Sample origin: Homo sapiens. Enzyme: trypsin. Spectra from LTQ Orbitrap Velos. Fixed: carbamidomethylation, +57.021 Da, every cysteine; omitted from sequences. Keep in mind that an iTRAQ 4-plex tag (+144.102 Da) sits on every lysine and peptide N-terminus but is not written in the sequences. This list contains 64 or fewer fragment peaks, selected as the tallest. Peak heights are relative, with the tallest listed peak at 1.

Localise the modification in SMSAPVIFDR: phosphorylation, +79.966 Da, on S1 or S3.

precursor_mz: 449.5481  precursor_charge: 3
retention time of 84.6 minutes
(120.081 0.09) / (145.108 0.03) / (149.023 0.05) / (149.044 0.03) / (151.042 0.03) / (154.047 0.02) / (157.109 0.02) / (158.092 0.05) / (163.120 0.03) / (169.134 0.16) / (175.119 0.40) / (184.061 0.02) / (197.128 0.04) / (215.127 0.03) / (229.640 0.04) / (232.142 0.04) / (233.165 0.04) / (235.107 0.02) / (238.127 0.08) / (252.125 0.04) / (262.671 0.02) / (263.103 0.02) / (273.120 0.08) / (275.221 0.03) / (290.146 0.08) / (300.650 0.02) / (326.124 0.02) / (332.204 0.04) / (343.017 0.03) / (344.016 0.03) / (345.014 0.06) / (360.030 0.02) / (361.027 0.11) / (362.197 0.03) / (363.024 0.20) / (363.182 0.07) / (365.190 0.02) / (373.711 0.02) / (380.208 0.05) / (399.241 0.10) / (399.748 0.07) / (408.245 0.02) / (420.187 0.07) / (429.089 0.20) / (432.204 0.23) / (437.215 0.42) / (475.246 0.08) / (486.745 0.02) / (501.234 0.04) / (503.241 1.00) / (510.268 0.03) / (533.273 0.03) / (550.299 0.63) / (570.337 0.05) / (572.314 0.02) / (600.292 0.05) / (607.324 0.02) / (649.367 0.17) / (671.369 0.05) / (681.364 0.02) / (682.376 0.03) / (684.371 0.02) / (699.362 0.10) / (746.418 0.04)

The site is S3: SMS[Phospho]APVIFDR. ion(s): b1 at 232.142 and b2 at 363.182 | fits: S3 | does not fit: S1.

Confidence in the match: 0.99
Fragment annotation:
503.241  b4-H3PO4
550.299  y4
437.215  y3
175.119  y1
432.204  b3-H3PO4
649.367  y5
169.134  int PV-CO
699.362  b6-H3PO4
120.081  imm F
290.146  y2
273.120  y2-NH3
363.182  b2
420.187  y3-NH3
158.092  y1-NH3
600.292  b5-H3PO4
746.418  y6
232.142  b1
197.128  int PV
145.108  cleaved tag
533.273  y4-NH3
263.103  int FD
572.314  int PVIFD
373.711  y6++
235.107  int FD-CO
157.109  y1-H2O